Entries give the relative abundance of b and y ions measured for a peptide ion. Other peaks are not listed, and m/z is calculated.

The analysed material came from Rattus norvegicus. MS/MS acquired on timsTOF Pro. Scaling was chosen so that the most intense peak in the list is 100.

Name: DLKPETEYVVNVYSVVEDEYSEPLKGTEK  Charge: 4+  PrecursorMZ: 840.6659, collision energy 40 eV
357.2133 / 74 b3
434.2245 / 35 y4
488.7347 / 53 b8²⁺
538.2689 / 56 b9²⁺
587.8032 / 62 b10²⁺
644.8246 / 61 b11²⁺
684.3563 / 32 b6
694.3588 / 54 b12²⁺
698.3356 / 54 y12²⁺
762.8569 / 48 y13²⁺
772.4564 / 76 y7
812.3911 / 37 y14²⁺
813.3989 / 81 b7
901.4989 / 24 y8
905.4413 / 50 y16²⁺
976.4622 / 100 b8
986.9730 / 78 y17²⁺
988.5309 / 17 y9
1036.5072 / 50 y18²⁺
1075.5306 / 34 b9
1093.5286 / 54 y19²⁺
1174.5990 / 21 b10
1280.6368 / 16 y11
1288.6420 / 6 b11

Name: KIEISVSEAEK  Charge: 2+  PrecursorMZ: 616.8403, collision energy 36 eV
276.1554 / 33 y2
347.1925 / 67 y3
371.2289 / 21 b3
476.2351 / 61 y4
484.3130 / 67 b4
563.2672 / 100 y5
662.3356 / 39 y6
670.4134 / 44 b6
749.3676 / 100 y7
757.4454 / 56 b7
862.4517 / 47 y8
886.4880 / 39 b8
957.5251 / 42 b9
991.4942 / 53 y9
1086.5677 / 9 b10
1104.5782 / 46 y10

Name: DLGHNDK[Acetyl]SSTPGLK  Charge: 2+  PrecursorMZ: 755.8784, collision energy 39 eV
414.2711 / 52 y4
423.1987 / 80 b4
515.3188 / 26 y5
537.2416 / 80 b5
602.3508 / 30 y6
652.2686 / 55 b6
689.3828 / 88 y7
859.4883 / 100 y8
909.4061 / 13 b8
974.5153 / 38 y9
1088.5582 / 23 y10
1097.4858 / 56 b10
1225.6172 / 29 y11

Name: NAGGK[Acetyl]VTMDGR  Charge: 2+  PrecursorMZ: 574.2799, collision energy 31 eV
232.1404 / 16 y2
243.1088 / 4 b3
300.1302 / 8 b4
347.1674 / 19 y3
470.2358 / 17 b5
478.2079 / 23 y4
569.3042 / 18 b6
579.2555 / 100 y5
670.3519 / 6 b7
678.3239 / 90 y6
801.3923 / 4 b8
848.4294 / 24 y7
905.4509 / 31 y8
916.4193 / 3 b9
962.4724 / 62 y9
973.4407 / 6 b10
1033.5095 / 9 y10

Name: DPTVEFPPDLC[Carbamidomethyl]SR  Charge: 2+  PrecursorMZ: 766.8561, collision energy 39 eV
314.1347 / 100 b3
413.2031 / 84 b4
535.2657 / 27 y4
542.2457 / 42 b5
689.3141 / 71 b6
747.3454 / 80 y6
844.3982 / 51 y7
991.4666 / 20 y8
1120.5092 / 38 y9
1219.5776 / 56 y10

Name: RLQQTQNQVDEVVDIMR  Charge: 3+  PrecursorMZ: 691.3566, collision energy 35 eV
263.6584 / 45 b4²⁺
270.1924 / 55 b2
398.2510 / 86 b3
419.2435 / 37 y3
499.2623 / 19 b8²⁺
526.3096 / 34 b4
534.2704 / 72 y4
627.3573 / 34 b5
633.3389 / 100 y5
732.4073 / 29 y6
755.4159 / 39 b6
861.4499 / 15 y7
869.4588 / 35 b7
958.4807 / 31 y16²⁺
976.4768 / 29 y8
997.5174 / 67 b8
1075.5452 / 26 y9
1096.5858 / 24 b9
1203.6038 / 23 y10
1211.6127 / 19 b10

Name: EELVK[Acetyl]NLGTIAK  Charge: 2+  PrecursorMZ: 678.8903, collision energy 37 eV
218.1499 / 48 y2
259.0925 / 62 b2
331.2340 / 9 y3
372.1765 / 59 b3
432.2816 / 22 y4
471.2449 / 21 b4
489.3031 / 52 y5
602.3872 / 39 y6
641.3505 / 41 b5
716.4301 / 100 y7
755.3934 / 6 b6
868.4775 / 16 b7
886.5356 / 100 y8
925.4989 / 15 b8
985.6041 / 41 y9
1026.5466 / 24 b9
1098.6881 / 42 y10
1210.6677 / 9 b11

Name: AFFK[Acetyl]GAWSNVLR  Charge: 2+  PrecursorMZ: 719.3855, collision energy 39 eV
219.1128 / 4 b2
288.2030 / 4 y2
366.1812 / 5 b3
387.2714 / 4 y3
501.3144 / 5 y4
536.2867 / 6 b4
588.3464 / 22 y5
593.3082 / 4 b5
664.3453 / 6 b6
774.4257 / 38 y6
845.4628 / 16 y7
850.4246 / 2 b7
902.4843 / 100 y8
937.4567 / 1 b8
1051.4996 / 1 b9
1072.5898 / 17 y9
1150.5680 / 1 b10
1219.6582 / 10 y10
1263.6521 / 1 b11
1366.7267 / 1 y11